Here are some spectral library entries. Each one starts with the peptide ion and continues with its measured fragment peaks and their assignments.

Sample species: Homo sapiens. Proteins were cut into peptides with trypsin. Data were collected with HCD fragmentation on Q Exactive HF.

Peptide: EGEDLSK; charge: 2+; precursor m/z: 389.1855
mz:234.14 int:100 "y2"
mz:147.11 int:92 "y1"
mz:129.10 int:88 "y1-H2O"
mz:86.10 int:68 "imm(L/I)"
mz:371.23 int:56
mz:130.09 int:55 "y1-NH3"
mz:175.12 int:54
mz:102.05 int:43 "a1"
mz:169.06 int:38 "b2-H2O"
mz:171.11 int:38
mz:372.18 int:33
mz:462.25 int:29 "y4"
mz:141.06 int:27
mz:359.23 int:26
mz:216.13 int:24 "y2-H2O"
mz:347.23 int:24 "y3"
mz:140.14 int:20
mz:174.15 int:19
mz:395.12 int:19
mz:120.08 int:18
mz:298.10 int:17 "b3-H2O"
mz:215.14 int:16
mz:154.09 int:16
mz:201.12 int:15
mz:115.97 int:14
mz:416.26 int:14
mz:631.34 int:14
mz:197.13 int:13
mz:573.29 int:13
mz:172.10 int:13
mz:110.07 int:13
mz:129.07 int:13
mz:136.07 int:12
mz:345.23 int:12
mz:173.13 int:12
mz:130.05 int:12
mz:244.17 int:12
mz:347.67 int:11
mz:413.13 int:11 "b4-H2O"
mz:284.15 int:11
mz:641.34 int:11
mz:323.13 int:11
mz:280.09 int:11
mz:259.14 int:10
mz:248.16 int:10
mz:232.14 int:10
mz:235.15 int:10
mz:245.08 int:10
mz:130.11 int:9 "y1-H2O 13C"
mz:187.07 int:9 "b2"
mz:391.22 int:9
mz:349.11 int:9
mz:648.32 int:9 "y6"
mz:544.31 int:9
mz:240.13 int:9
mz:241.08 int:9
mz:463.25 int:9
mz:288.20 int:9
mz:260.20 int:8
mz:183.11 int:8
mz:342.20 int:8
mz:231.10 int:8
mz:101.07 int:8
mz:157.13 int:8
Posterior probability: 99%

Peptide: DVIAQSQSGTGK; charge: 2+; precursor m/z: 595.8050
mz:863.42 int:100 "y9"
mz:187.11 int:72 "a2"
mz:215.10 int:59 "b2"
mz:664.33 int:53 "y7"
mz:792.38 int:33 "y8"
mz:976.50 int:29 "y10"
mz:328.19 int:27 "b3"
mz:136.07 int:24
mz:578.25 int:23
mz:775.36 int:23 "y8-NH3"
mz:129.10 int:21 "y1-H2O"
mz:577.26 int:20
mz:449.23 int:19 "y5"
mz:706.31 int:18
mz:586.80 int:14 "parent-H2O 2+"
mz:199.18 int:14
mz:253.13 int:13
mz:362.20 int:12 "y4"
mz:110.07 int:12
mz:185.13 int:10 "int IA"
mz:846.42 int:10
mz:774.39 int:10 "y8-H2O"
mz:617.29 int:9
mz:157.13 int:9 "int IA-CO"
mz:544.22 int:9
mz:560.25 int:9
mz:793.40 int:9
mz:561.23 int:8
mz:175.12 int:8
mz:147.11 int:8 "y1"
mz:845.40 int:8 "y9-H2O"
mz:634.35 int:7
mz:527.20 int:7
mz:531.23 int:7
mz:216.10 int:6 "int QS"
mz:577.78 int:6
mz:399.22 int:6 "b4"
mz:387.69 int:6 "y8-H2O 2+"
mz:540.55 int:6
mz:475.26 int:5
mz:819.39 int:5
mz:227.17 int:5
mz:200.10 int:5
mz:130.09 int:5 "y1-NH3"
mz:210.03 int:5
mz:120.08 int:5
mz:488.76 int:5 "y10 2+"
mz:226.08 int:5
mz:187.07 int:5
mz:392.17 int:5
mz:183.08 int:4
mz:305.18 int:4 "y3"
mz:283.17 int:4
mz:175.36 int:4
mz:185.09 int:4
mz:147.20 int:4
mz:129.12 int:3
Posterior probability: 99%